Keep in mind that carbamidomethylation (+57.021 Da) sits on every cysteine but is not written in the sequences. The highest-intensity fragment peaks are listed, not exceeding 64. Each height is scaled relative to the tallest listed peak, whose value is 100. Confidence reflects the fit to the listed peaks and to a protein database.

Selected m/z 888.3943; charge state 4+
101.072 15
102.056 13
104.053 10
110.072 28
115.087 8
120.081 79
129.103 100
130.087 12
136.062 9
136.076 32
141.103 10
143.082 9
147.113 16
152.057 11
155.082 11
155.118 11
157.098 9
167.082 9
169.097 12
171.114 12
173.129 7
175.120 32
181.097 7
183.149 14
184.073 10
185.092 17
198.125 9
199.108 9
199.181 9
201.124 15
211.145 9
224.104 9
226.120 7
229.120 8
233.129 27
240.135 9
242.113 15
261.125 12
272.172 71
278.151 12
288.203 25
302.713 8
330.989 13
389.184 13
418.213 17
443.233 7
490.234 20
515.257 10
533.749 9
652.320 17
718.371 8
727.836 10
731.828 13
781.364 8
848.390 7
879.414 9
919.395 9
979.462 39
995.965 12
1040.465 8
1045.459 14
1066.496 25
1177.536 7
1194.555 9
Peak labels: 272.172 (y2), 979.462 (y8), 136.076 (Imm-Y), 175.120 (y1), 110.072 (Imm-H), 1066.496 (y9), 490.234 (y8^2+), 652.320 (y5), 418.213 (b4), 185.092 (PS internal), 242.113 (PGS internal), 101.072 (Imm-Q), 389.184 (PYQ internal), 102.056 (Imm-E), 731.828 (b15-H3PO4^2+), 261.125 (y6^3+), 995.965 (y18^2+), 169.097 (AP internal), 155.082 (PG internal), 141.103 (AP-CO internal), 727.836 (y12^2+), 104.053 (Imm-M), 199.108 (b2-NH3), 919.395 (b18-H2O^2+), 198.125 (b2-H2O), 879.414 (b18-H3PO4^2+), 157.098 (PS-CO internal), 1194.555 (y10), 167.082 (PS-H2O internal), 224.104 (PGS-H2O internal), 533.749 (y9^2+), 781.364 (y6), 1177.536 (y10-NH3), 848.390 (y15^2+)
Proposed sequence: KSMAPSMASASGMRS(ph)PPTPGSPYQSPTEHNEPR - 45%; else KSMAPS(ph)MASASGMRSPPTPGSPYQSPTEHNEPR - 20%; else KSMAPSMAS(ph)ASGMRSPPTPGSPYQSPTEHNEPR - 15%; else KSMAPSMASAS(ph)GMRSPPTPGSPYQSPTEHNEPR - 10%
Protein's organism: Neurospora crassa | Neutral mass: 3549.548 Da

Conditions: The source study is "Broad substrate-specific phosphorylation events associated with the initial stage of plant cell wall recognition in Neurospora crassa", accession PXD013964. Taxon: Neurospora crassa. Sample details: strain: FGSC 2489; genotype: wild type; medium: Vogel's salts, pre-grown on 2% sucrose; treatment: glucomannodextrins; dose: 2 mM; time: 2 minute; extract: IMAC phosphopeptide enrichment. Enzymatic digestion was performed using trypsin. The mass spectrometer used for acquisition was Q Exactive.